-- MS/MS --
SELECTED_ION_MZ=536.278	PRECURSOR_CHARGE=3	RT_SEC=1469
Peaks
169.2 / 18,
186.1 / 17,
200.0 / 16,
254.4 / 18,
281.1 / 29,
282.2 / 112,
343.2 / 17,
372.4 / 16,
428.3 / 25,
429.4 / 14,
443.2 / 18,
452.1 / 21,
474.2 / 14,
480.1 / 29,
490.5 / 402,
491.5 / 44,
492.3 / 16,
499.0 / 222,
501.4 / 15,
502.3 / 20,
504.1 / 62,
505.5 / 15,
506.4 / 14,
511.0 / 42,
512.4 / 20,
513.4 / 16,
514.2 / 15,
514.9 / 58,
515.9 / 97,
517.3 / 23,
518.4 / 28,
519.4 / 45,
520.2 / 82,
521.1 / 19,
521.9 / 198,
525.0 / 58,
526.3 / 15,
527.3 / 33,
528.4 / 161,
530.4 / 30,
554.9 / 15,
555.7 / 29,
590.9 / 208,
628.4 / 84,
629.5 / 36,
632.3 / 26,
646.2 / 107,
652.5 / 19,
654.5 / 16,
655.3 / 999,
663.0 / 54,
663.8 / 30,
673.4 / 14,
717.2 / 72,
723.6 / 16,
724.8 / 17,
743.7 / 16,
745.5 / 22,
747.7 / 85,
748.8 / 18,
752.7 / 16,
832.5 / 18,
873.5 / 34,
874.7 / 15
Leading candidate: [Carbamidomethyl]-LKEAETRAEFAER
Certainty: tentative, 55%
Also possible: LK[Carbamidomethyl]EAETRAEFAER (speculative, 30%)
The fragments leave the site open.
Fragment ions (top candidate): y4 (521.9), y8(2+) (490.5), y11(2+) (655.3), b4 (499.0), y4-H2O (504.1), b2-H2O (281.1), b2-NH3 (282.2), y11-NH3(2+) or y11-H2O(2+) (646.2)

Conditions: Source organism: Mus musculus. Proteins were cut into peptides with trypsin. Instrument: LTQ Orbitrap Elite; fragmentation: CID. Fragment m/z values are accurate only to about 0.5.